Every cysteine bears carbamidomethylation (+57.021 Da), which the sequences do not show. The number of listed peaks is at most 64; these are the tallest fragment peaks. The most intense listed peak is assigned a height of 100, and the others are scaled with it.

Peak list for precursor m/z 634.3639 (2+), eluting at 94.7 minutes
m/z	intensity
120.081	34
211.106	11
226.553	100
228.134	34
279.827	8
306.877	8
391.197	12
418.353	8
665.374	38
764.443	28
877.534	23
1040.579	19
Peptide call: LNYIVPFFVR
Confidence: 90%
Formula: C64H94N14O13 | Precursor error: +0.6 ppm | Bonds covered: 4 of 9 | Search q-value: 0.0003
Annotation: y5+ 665.374, y6+ 764.443, y7+ 877.534, y8+ 1040.579, b2+ 228.134, b3+ 391.197, b2-NH3+ 211.106, immonium F 120.081

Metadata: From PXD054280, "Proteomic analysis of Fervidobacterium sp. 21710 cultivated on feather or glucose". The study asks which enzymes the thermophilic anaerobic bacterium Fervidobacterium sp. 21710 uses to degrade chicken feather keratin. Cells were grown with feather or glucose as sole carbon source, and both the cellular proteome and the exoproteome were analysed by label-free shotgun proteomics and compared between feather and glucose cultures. Proteins extracted by bead-beating, short SDS-PAGE migration, single band excised, cysteines alkylated, trypsin digestion; peptides analysed on Orbitrap Exploris 480 in data-dependent mode; spectral counting. Sample details: organism: Fervidobacterium sp; strain: DSM 21710; genome: CP126500. Enzyme used for proteolysis: trypsin. Run on Orbitrap Exploris 480.